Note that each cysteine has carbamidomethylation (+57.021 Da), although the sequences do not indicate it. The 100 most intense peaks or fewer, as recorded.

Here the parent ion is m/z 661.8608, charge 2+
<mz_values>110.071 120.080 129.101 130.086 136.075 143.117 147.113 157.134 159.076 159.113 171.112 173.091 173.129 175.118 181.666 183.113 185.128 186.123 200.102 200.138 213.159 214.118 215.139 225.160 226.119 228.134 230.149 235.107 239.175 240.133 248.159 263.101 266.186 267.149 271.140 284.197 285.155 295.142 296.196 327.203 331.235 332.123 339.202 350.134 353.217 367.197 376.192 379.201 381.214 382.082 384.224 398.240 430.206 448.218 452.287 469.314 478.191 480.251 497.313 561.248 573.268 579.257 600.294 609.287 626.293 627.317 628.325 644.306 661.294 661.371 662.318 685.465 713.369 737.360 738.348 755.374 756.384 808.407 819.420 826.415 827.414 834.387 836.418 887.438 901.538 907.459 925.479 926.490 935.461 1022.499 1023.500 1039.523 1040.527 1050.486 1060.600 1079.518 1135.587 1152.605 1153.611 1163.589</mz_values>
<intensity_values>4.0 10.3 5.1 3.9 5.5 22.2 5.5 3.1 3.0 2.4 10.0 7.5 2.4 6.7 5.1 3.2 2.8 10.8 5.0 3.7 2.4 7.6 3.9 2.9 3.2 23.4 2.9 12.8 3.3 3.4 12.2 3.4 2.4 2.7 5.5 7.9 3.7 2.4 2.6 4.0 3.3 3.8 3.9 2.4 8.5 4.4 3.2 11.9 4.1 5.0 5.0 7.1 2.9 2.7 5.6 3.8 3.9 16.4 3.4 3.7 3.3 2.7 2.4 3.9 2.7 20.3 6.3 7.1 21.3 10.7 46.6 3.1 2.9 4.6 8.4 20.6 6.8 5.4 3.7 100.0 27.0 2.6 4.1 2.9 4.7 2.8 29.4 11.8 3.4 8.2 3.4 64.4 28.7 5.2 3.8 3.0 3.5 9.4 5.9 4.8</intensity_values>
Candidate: GLINVAQFTMTK
Probability: 99%
Modifications: none
Formula: C59H99N15O17S
Monoisotopic mass: 1321.7064 Da
Error: +0.5 ppm
Matched intensity: 65%
Cleavages seen: 10 of 11
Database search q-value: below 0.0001
From protein: Mycolic acid methyltransferase MmaA1 (mmaA1, P9WPB1)
Residues: 275-286
Measured neutral mass: 1321.707 Da
Assigned peaks: y7 826.42, y9 1039.52, y8 925.48, y9 isotope 1040.53, y7 isotope 827.41, IN internal 228.13, a2 143.12, y6 755.37, y5 627.32, y4 480.25, y2 248.16, y3 379.20, y8 isotope 926.49, NV-CO internal 186.12, imm F 120.08, b2 171.11, y10 1152.61, y6-NH3 738.35, y9-NH3 1022.50, b3 284.20, NV internal 214.12, b4 398.24, y5 isotope 628.33, y10 isotope 1153.61, y1 147.11, y7-H2O 808.41, y1-H2O 129.10, AQ internal 200.10, y6-H2O 737.36, b4-NH3 381.21, INV internal 327.20, y1-NH3 130.09, a5 469.31, IN-CO internal 200.14, NVA internal 285.16, y10-NH3 1135.59, y9-NH3 isotope 1023.50, b5 497.31, y2-H2O 230.15, y8-H2O 907.46, AQFT internal 448.22, b3-H2O 266.19

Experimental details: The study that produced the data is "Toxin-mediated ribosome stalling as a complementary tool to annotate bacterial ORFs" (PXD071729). Derived from Mycobacterium tuberculosis H37Rv. Enzyme: trypsin. Acquisition instrument: Orbitrap Eclipse.